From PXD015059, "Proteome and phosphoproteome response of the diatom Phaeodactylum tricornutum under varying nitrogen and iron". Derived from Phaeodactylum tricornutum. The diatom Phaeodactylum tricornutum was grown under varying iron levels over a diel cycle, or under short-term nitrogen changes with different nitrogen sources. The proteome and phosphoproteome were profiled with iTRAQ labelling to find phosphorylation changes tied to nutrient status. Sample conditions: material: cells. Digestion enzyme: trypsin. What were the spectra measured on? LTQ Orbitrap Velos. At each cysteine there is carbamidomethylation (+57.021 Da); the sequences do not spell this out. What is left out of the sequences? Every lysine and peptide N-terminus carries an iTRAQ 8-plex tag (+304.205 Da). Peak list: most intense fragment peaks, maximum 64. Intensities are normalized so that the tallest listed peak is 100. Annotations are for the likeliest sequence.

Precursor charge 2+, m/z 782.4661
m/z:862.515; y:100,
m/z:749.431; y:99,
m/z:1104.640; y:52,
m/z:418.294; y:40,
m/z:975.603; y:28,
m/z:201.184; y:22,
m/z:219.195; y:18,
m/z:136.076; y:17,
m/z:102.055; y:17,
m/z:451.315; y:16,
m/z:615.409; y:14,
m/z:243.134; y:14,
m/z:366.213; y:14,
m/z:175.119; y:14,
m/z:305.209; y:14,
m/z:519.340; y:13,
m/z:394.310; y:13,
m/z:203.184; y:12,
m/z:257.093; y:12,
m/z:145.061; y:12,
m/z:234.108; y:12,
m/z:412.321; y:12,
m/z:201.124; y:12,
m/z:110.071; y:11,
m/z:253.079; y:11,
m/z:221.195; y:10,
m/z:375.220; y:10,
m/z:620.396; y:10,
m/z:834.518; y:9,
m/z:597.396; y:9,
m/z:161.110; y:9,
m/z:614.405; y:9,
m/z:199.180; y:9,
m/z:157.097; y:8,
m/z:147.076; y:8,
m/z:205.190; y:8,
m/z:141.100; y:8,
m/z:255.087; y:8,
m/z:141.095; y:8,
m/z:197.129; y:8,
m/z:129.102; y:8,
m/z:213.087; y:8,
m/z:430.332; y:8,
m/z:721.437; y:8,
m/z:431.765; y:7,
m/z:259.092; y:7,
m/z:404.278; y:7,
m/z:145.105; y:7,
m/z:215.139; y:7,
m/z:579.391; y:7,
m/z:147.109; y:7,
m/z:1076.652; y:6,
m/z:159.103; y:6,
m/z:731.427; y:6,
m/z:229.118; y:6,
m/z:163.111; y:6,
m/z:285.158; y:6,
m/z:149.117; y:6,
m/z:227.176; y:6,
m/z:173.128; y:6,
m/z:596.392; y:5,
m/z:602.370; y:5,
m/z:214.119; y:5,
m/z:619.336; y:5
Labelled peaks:
| m/z | ion |
|---|---|
| 147.076 | y2 |
| 234.108 | y3 |
| 418.294 | b1 |
| 519.340 | b2 |
| 620.396 | b3 |
| 749.431 | b4 |
| 862.515 | b5 |
| 975.603 | b6 |
| 1104.640 | b7 |
| 602.370 | b3-18 |
| 731.427 | b4-18 |
| 721.437 | a4 |
| 834.518 | a5 |
| 1076.652 | a7 |
| 145.061 | internal SG |
| 173.128 | internal IS-28 |
| 199.180 | internal LI-28 |
| 201.124 | internal IS |
| 215.139 | internal EL-28 |
| 227.176 | internal LI |
| 243.134 | internal EL |
| 102.055 | imm. E |
| 305.209 | whole tag |
Possible peptides:
- ITTELIEIISGA 99%
Chemical formula: C63[13C]7H122N15[15N]O23; Monoisotopic mass: 1562.9074 Da; Source protein: ATP synthase subunit gamma, mitochondrial (PHATRDRAFT_18398, B7FTE2); Organism: Phaeodactylum tricornutum; Residues whose order the peaks leave open: G11-A12